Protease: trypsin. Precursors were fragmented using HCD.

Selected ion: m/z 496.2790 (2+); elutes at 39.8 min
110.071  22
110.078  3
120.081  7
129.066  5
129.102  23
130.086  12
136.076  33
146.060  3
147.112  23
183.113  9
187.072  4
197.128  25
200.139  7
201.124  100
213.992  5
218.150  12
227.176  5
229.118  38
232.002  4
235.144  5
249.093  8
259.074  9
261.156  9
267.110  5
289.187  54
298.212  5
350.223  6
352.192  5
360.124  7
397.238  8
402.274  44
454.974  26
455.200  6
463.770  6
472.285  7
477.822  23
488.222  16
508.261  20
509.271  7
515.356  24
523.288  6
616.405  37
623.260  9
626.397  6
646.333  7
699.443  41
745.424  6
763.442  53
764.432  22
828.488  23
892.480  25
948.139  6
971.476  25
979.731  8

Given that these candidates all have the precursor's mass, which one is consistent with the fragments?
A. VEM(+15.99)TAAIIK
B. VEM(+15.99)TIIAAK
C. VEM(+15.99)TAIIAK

B fits best.

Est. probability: 99%
Interpreted peaks:
mz,ion
147.112,y1
218.150,y2
289.187,y3
402.274,y4
515.356,y5
616.405,y6
763.442,y7
892.480,y8
229.118,b2
129.102,y1-H2O
130.086,y1-NH3
200.139,y2-H2O
699.443,y7-CH4SO
745.424,y7-H2O
828.488,y8-CH4SO
201.124,a2
227.176,internal-II
249.093,internal-M(+15.99)T
298.212,internal-IIA